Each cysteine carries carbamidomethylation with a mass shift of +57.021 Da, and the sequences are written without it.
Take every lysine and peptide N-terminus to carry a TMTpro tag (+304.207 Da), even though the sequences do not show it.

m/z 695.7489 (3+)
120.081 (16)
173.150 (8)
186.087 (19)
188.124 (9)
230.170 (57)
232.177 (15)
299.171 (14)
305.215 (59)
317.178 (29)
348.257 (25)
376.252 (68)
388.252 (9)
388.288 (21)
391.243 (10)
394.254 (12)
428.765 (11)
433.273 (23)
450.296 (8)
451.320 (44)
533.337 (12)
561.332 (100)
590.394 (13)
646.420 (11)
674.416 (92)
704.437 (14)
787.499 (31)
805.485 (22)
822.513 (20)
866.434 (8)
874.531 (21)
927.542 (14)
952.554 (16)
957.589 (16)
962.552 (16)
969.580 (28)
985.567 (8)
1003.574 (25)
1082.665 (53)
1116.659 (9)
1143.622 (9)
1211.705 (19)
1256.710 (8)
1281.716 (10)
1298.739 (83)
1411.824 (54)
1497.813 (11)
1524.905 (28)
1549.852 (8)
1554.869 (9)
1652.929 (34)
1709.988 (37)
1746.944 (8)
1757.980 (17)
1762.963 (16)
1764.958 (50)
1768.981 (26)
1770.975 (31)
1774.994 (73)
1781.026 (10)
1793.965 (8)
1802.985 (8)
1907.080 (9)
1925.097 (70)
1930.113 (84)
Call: AGQLLSELFTNRK
Estimated probability: 0.80
Runners-up: AGQLISELFTNRK 0.15
Observed mass: 2084.225 Da
Annotated peaks under the best match:
120.081 (16) "imm(F)"
173.150 (8) "none"
186.087 (19) "internal GQ"
188.124 (9) "none"
230.170 (57) "none"
232.177 (15) "none"
299.171 (14) "internal GQL"
305.215 (59) "whole tag"
317.178 (29) "none"
348.257 (25) "a1"
376.252 (68) "b1"
388.252 (9) "none"
388.288 (21) "none"
391.243 (10) "none"
394.254 (12) "none"
428.765 (11) "none"
433.273 (23) "b2"
450.296 (8) "none"
451.320 (44) "y1"
533.337 (12) "a3"
561.332 (100) "b3"
590.394 (13) "y2-NH3"
646.420 (11) "a4"
674.416 (92) "b4"
704.437 (14) "y3-NH3"
787.499 (31) "b5"
805.485 (22) "y4-NH3"
822.513 (20) "y4"
866.434 (8) "none"
874.531 (21) "b6"
927.542 (14) "none"
952.554 (16) "y5-NH3"
957.589 (16) "none"
962.552 (16) "none"
969.580 (28) "y5"
985.567 (8) "b7-H2O"
1003.574 (25) "b7"
1082.665 (53) "y6"
1116.659 (9) "b8"
1143.622 (9) "none"
1211.705 (19) "y7"
1256.710 (8) "none"
1281.716 (10) "y8-NH3"
1298.739 (83) "y8"
1411.824 (54) "y9"
1497.813 (11) "none"
1524.905 (28) "y10"
1549.852 (8) "none"
1554.869 (9) "none"
1652.929 (34) "none"
1709.988 (37) "y12"
1746.944 (8) "none"
1757.980 (17) "none"
1762.963 (16) "none"
1764.958 (50) "none"
1768.981 (26) "none"
1770.975 (31) "none"
1774.994 (73) "none"
1781.026 (10) "none"
1793.965 (8) "none"
1802.985 (8) "none"
1907.080 (9) "none"
1925.097 (70) "none"
1930.113 (84) "none"

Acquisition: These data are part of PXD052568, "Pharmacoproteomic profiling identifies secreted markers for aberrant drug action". The sample was obtained from Homo sapiens. Proteolysis: trypsin.